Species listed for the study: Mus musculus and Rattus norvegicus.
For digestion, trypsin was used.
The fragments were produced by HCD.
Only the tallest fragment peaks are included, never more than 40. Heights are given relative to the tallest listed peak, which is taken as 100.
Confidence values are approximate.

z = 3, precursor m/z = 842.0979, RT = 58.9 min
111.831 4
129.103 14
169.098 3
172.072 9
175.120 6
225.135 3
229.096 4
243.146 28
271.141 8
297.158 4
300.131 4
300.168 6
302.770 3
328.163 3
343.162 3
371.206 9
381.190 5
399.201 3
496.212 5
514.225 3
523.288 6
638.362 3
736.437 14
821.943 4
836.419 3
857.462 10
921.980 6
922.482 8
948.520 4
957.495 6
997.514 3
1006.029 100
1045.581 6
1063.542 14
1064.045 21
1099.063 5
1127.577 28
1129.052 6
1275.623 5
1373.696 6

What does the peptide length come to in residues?
Length: 25 residues.

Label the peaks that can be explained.
169.098 (PA internal); 172.072 (b3); 175.120 (y1); 243.146 (a4); 271.141 (b4); 300.168 (a5); 328.163 (b5); 343.162 (VGAD internal); 371.206 (a6); 381.190 (b6-H2O); 399.201 (b6); 496.212 (b7-H2O); 514.225 (b7); 523.288 (y9^2); 638.362 (PAEALR internal); 736.437 (y6); 821.943 (y14^2); 836.419 (precursor-NH3^3); 857.462 (y15^2); 921.980 (y16^2); 922.482 (y16^2 isotope); 948.520 (y8); 957.495 (y17^2); 997.514 (y18-NH3^2); 1006.029 (y18^2); 1045.581 (y9); 1063.542 (y19^2); 1064.045 (y19^2 isotope); 1099.063 (y20^2); 1127.577 (y21^2); 1373.696 (y12)

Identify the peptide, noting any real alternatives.
GGGVGADPAEALRPAC(cam)PPDYTLALR
Confidence in the match: 99%